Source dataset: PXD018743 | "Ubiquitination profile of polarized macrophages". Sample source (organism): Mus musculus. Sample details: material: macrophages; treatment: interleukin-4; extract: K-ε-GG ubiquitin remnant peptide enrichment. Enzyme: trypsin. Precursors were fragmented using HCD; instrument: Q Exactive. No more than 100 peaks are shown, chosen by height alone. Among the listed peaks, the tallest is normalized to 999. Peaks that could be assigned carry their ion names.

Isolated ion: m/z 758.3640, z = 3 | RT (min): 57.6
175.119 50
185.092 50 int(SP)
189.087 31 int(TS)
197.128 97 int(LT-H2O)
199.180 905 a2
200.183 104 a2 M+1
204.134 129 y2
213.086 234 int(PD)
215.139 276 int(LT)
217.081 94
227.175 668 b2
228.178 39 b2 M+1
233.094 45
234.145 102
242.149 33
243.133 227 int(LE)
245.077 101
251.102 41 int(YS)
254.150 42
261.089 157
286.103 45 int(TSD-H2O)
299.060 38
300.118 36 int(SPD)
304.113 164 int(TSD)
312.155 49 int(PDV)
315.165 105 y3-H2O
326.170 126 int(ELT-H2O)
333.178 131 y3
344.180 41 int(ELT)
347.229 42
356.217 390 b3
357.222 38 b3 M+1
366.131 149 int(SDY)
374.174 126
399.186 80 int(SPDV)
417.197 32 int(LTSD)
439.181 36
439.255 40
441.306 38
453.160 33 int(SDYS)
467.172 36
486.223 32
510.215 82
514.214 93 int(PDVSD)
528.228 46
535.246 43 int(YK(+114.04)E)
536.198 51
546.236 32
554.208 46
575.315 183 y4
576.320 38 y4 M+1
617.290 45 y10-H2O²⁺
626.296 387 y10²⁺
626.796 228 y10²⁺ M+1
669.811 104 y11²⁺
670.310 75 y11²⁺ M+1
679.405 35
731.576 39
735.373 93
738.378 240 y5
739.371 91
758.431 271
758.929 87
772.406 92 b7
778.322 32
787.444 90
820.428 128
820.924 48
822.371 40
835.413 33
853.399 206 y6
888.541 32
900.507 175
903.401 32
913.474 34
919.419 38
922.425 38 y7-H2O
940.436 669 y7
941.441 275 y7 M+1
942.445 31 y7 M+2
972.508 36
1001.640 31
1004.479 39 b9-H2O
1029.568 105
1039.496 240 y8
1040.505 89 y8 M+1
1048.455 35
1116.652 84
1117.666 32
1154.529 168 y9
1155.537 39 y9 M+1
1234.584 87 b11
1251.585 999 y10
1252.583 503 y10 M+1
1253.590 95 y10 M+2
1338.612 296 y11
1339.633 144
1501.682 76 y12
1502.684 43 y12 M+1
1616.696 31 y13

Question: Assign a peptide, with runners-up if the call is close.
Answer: LLELTSDYSPDVSDYK(+114.04)EGK, probability 99%